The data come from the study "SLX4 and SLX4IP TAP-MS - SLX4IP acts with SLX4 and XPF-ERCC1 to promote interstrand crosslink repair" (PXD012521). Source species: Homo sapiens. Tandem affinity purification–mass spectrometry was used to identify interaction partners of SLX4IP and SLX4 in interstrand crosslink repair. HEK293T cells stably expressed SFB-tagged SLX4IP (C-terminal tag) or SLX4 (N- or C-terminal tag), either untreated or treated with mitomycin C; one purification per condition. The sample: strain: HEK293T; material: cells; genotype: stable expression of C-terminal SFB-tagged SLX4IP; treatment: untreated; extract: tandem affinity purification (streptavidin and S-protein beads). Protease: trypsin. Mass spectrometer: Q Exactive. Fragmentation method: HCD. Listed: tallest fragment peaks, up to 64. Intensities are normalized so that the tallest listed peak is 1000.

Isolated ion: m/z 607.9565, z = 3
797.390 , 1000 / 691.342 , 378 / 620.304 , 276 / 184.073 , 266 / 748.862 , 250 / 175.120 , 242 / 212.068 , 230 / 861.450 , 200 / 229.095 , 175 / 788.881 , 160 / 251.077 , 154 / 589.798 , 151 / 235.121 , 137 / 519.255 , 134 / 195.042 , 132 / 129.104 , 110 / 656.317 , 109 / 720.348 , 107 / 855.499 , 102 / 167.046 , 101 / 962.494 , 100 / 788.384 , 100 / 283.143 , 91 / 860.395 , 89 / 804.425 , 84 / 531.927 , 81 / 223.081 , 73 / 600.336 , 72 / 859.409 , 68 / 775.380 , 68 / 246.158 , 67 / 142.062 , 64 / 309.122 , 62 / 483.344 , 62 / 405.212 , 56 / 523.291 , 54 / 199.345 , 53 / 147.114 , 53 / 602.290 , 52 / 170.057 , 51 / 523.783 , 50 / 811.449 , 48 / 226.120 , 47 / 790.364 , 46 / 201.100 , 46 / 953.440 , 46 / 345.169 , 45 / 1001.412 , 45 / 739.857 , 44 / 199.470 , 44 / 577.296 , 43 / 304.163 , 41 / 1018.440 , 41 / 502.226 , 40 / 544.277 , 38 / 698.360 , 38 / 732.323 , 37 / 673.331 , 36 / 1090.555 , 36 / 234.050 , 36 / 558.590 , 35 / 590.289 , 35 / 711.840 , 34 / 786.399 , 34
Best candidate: unknown
Precursor neutral mass: 1820.848 Da